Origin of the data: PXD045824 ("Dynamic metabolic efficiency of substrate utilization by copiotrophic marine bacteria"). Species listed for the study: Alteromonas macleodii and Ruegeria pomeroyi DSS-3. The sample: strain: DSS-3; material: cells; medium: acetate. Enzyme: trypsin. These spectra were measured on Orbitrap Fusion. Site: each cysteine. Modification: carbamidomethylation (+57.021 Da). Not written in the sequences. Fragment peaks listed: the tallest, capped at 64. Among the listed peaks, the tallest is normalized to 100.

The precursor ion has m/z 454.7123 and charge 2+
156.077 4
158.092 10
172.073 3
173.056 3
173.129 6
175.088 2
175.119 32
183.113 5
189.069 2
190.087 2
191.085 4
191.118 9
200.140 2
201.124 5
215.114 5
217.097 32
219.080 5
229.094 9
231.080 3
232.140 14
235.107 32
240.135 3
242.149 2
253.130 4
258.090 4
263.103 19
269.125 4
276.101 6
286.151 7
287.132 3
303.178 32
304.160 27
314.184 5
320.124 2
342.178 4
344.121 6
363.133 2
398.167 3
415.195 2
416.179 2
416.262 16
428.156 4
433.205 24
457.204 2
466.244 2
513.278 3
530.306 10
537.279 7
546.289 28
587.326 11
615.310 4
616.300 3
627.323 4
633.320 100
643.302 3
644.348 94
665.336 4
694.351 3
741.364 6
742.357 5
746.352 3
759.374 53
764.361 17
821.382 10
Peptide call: SGMSLEER
Certainty: very high
Theoretical neutral mass: 907.4069 Da
Protein match: Uncharacterized protein (SPO2723, Q5LPX3)
Organism: Ruegeria pomeroyi
Stretches of unproven order: none
Annotation:
633.320: y5
175.119: y1
546.289: y4
304.160: y2
433.205: y3
764.361: y6
158.092: y1-NH3
821.382: y7
286.151: y2-H2O
276.101: b3
615.310: y5-H2O
258.090: b3-H2O
287.132: y2-NH3
616.300: y5-NH3
746.352: y6-H2O
415.195: y3-H2O
416.179: y3-NH3
363.133: b4